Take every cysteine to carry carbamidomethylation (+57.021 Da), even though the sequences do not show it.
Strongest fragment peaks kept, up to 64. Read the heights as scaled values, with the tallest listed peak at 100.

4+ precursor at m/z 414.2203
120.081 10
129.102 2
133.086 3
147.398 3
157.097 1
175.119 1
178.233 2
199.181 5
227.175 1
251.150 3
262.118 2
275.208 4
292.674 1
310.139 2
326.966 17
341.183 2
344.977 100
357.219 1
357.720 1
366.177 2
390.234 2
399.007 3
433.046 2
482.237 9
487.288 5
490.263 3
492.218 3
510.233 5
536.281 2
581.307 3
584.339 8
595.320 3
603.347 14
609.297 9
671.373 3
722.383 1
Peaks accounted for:
y2 275.21
y3 390.23
y4 487.29
y5 584.34
y5^2+ 292.67
y6 671.37
b3 366.18
b5 510.23
b6 609.30
b7 722.38
y1-H2O 129.10
b5-H2O 492.22
a5 482.24
a6 581.31
internal PPN(+0.98) 310.14
internal PN(+0.98)K 341.18
immonium F 120.08
Peptide candidates:
#1 DLHSGVLFNSPPN(+0.98)KK	high, 98%
Precursor error: -0.1 ppm | Explained intensity: 30% | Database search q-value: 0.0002 | Source protein: Inositol-3-phosphate synthase (LOC113499177, A0A7E5W552) | Measured neutral mass: 1652.852 Da | Order not fixed by the main ion series: D1-H3, S4-G5, F8-N9

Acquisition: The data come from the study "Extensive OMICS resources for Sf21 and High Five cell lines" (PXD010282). The study's record names Spodoptera frugiperda and Trichoplusia ni. Sample conditions: strain: High Five; material: cells; extract: tryptic peptides, high pH reversed-phase prefractionated; method: MaxQuant Andromeda peak list, HCD FTMS. Protein digestion was performed with trypsin. Where isotope peaks gave a fragment's charge, it was converted to its singly charged m/z.